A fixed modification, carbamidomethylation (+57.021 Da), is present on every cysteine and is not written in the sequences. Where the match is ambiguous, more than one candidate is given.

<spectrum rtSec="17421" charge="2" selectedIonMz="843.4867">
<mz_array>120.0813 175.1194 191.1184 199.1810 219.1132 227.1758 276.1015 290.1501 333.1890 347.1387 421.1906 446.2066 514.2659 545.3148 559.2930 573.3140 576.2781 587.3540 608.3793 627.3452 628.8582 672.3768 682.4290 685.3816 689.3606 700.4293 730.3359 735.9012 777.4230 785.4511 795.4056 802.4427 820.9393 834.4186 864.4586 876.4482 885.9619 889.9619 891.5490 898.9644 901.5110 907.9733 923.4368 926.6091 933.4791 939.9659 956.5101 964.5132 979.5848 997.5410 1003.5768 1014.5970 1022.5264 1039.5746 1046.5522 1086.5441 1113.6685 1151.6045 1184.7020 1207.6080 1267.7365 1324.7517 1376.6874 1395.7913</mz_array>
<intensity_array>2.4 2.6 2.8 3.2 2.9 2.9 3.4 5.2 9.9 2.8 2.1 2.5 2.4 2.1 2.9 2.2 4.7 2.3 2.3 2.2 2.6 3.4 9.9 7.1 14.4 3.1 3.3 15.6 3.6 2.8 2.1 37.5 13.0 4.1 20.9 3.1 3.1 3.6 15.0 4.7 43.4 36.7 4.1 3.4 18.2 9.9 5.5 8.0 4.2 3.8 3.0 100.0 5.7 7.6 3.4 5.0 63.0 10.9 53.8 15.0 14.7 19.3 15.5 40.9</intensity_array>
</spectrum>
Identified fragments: 175.1194 y(1), 333.1890 y(3), 576.2781 y(5), 689.3606 y(6), 802.4427 y(7), 901.5110 y(8), 1014.5970 y(9), 1113.6685 y(10), 1184.7020 y(11), 227.1758 b(2), 573.3140 b(6), 672.3768 b(7), 1267.7365 y(12)-CH4SO, 1395.7913 y(14)-CH4SO, 608.3793 b(7)-CH4SO, 199.1810 a(2), 545.3148 a(6), 276.1015 AGM[Oxidation] internal, 347.1387 AGM[Oxidation]A internal
Best match: LLAGM[Oxidation]AVLVLLQDGTR (prob. 0.99)
Precursor error: +2.5 ppm; Matched intensity: 56%; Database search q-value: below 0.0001; Protein match: IMC sub-compartment protein ISP1 (BN1205_073560, B9PKK4); Species: Toxoplasma gondii
Probably mixed in: AFAMIIDKLEEDISSSM[Oxidation]TNSTAASRPPVTLR, charge 4, m/z 842.68; its peaks: 219.1132 b(2), 290.1501 b(3), 421.1906 b(4), 682.4290 y(6), 1376.6874 b(12)

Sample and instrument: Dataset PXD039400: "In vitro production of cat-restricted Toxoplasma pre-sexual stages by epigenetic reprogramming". Organisms in this study: Homo sapiens and Toxoplasma gondii RH. Sample conditions: strain: RH AP2XII-1 mAID / AP2XI-2 mAID; material: infected human foreskin fibroblast cells; genotype: AP2XII-1 and AP2XI-2 conditional double knockdown (auxin-inducible degron); treatment: indole-3-acetic acid (AP2 depletion); time: 48 h; medium: DMEM with 10% fetal bovine serum. The protein sample was treated with trypsin for digestion. Spectrometer: Q Exactive HF.